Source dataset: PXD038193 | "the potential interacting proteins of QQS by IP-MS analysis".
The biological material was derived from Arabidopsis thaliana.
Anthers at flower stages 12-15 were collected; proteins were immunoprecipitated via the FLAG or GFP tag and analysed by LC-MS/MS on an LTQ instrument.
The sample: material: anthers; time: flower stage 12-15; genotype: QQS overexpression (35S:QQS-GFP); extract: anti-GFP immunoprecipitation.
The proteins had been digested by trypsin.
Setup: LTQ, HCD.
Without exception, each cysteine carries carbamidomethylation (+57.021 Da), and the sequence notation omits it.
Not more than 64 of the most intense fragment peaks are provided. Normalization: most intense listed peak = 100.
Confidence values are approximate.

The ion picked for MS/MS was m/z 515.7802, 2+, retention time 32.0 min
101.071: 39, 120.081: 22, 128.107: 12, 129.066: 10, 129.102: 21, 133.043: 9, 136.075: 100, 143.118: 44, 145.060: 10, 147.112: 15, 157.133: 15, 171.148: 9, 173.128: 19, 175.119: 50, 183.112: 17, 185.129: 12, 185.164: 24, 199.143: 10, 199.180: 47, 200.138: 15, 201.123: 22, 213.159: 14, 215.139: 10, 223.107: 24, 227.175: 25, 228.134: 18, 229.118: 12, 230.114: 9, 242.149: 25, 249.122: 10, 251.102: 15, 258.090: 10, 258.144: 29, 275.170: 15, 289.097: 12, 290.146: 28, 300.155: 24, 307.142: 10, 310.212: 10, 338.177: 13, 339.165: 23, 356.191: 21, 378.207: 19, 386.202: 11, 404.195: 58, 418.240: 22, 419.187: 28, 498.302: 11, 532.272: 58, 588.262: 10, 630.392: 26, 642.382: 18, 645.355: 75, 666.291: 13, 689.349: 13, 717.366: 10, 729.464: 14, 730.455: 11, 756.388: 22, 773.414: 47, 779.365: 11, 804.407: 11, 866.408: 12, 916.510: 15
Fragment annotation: 101.071 [Imm-Q], 145.060 [b(2)], 175.119 [y(1)], 258.144 [b(3)], 290.146 [y(2)], 378.207 [y(6)-H2O²⁺], 386.202 [b(4)], 419.187 [y(3)], 532.272 [y(4)], 645.355 [y(5)], 756.388 [y(6)-NH3], 773.414 [y(6)]
Best candidate: SGLQLLEDR
Probability: 99%
Not ruled out: -
Chemical formula: C43H75N13O16 | Calculated mass: 1029.5455 Da | Mass error: +0.4 ppm | Intensity explained: 30% | Backbone bonds with an ion: 7 of 8 | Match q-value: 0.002 | Stretches of unproven order: S1-G2